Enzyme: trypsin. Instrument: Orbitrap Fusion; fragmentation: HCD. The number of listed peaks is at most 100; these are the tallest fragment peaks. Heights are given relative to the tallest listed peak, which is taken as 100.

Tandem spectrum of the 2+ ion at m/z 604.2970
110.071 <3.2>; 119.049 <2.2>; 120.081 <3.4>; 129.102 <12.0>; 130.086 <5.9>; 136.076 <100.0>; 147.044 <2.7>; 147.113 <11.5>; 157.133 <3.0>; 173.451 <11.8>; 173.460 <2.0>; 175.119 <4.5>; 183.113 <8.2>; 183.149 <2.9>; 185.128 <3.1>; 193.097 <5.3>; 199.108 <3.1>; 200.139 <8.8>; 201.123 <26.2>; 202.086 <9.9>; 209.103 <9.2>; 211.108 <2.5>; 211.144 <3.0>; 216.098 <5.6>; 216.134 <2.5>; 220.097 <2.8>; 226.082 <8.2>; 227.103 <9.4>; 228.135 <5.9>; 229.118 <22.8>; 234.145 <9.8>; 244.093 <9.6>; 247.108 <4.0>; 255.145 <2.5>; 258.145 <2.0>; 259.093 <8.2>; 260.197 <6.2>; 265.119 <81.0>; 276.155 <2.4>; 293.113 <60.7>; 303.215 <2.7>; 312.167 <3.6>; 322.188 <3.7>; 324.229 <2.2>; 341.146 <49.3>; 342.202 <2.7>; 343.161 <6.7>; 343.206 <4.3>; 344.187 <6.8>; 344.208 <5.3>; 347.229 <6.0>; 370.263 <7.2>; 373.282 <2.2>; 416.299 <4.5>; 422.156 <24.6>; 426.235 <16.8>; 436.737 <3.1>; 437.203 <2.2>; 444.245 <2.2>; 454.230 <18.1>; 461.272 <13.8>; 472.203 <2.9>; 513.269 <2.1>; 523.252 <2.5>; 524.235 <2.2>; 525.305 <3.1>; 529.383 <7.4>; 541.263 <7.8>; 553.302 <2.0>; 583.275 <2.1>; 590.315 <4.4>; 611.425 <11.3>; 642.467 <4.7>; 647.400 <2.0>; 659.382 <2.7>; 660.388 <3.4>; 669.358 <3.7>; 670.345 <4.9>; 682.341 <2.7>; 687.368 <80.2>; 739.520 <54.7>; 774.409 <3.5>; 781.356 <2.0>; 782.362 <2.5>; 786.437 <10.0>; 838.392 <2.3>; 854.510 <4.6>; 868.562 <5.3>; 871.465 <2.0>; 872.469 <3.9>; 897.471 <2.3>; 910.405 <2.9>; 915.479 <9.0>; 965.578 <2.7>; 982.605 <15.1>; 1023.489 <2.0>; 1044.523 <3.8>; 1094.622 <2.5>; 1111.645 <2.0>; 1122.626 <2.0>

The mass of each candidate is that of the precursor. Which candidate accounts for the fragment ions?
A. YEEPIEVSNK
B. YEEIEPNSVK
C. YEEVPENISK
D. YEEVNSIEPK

C. Number of matched b and y ions: 6 for A, 6 for B, 12 for C and 8 for D.

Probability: 99%
Fragment ions: y1-H2O (129.102), y1-NH3 (130.086), immonium Y (136.076), y1 (147.113), int IS-H2O (183.113), int PE-CO (199.108), int NI-CO (200.139), int IS (201.123), int EV-H2O (211.108), int EN-CO (216.098), y2-H2O (216.134), int EN-H2O (226.082), int PE (227.103), int NI (228.135), int EV (229.118), y2 (234.145), int EN (244.093), int EE (259.093), a2 (265.119), b2 (293.113), int PEN (341.146), y6^2 (344.187), y3 (347.229), b3 (422.156), y4-NH3 (444.245), int PENI (454.230), y4 (461.272), int PENIS (541.263), y5 (590.315), y6-H2O (669.358), y6-NH3 (670.345), y6 (687.368), y7 (786.437), y8-H2O (897.471), y8 (915.479), y9 (1044.523)